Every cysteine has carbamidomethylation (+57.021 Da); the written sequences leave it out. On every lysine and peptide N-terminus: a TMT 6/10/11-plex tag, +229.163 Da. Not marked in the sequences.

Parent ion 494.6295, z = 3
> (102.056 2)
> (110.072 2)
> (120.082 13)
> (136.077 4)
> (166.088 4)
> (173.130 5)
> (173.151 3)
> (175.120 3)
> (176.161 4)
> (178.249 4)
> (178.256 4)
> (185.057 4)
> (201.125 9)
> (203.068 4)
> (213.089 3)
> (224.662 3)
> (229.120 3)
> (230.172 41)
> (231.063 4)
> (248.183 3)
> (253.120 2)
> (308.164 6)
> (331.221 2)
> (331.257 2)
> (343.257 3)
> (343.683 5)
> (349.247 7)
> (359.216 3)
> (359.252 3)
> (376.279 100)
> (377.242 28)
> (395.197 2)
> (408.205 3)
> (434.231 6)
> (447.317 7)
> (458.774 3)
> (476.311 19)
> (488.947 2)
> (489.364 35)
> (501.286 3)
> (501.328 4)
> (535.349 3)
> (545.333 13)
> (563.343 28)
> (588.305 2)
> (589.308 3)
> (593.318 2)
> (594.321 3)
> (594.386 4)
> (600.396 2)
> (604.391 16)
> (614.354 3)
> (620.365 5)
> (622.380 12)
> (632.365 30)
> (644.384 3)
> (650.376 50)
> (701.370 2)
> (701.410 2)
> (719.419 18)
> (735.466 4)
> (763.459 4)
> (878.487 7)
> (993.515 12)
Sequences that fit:
- FVSSIDDIK (high, 99%)
Modifications: only the fixed ones | Calculated mass: 1480.8543 Da | Precursor error: +8.3 ppm | Matched intensity: 79% | Bond coverage: 8 of 8 | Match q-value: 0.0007 | Protein match: Abortive phage infection protein C-terminal domain-containing protein (Dhaf_2826, B8FXD1) | Taxon: Desulfitobacterium hafniense | Observed mass: 1480.867 Da | Stretches of unproven order: none
Peak annotations: 120.082: imm(F), 173.130: SI-CO internal, 201.125: SI internal, 203.068: DD-CO internal, 229.120: ID internal, 230.172: whole tag, 231.063: DD internal, 349.247: a1, 359.252: y1-NH3, 376.279: y1, 377.242: b1, 476.311: b2, 489.364: y2, 535.349: a3, 545.333: b3-H2O, 563.343: b3, 604.391: y3, 622.380: a4, 632.365: b4-H2O, 650.376: b4, 701.410: y4-H2O, 719.419: y4, 735.466: a5, 763.459: b5, 878.487: b6, 993.515: b7

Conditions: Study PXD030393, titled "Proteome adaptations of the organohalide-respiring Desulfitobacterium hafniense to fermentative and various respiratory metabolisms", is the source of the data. Sample: Desulfitobacterium hafniense DCB-2. Experimental condition: strain: DCB-2; material: cells; extract: OFF-Gel peptide fraction; fraction: 01. Digested with trypsin. Instrument: Orbitrap Fusion Lumos (fragmentation by HCD).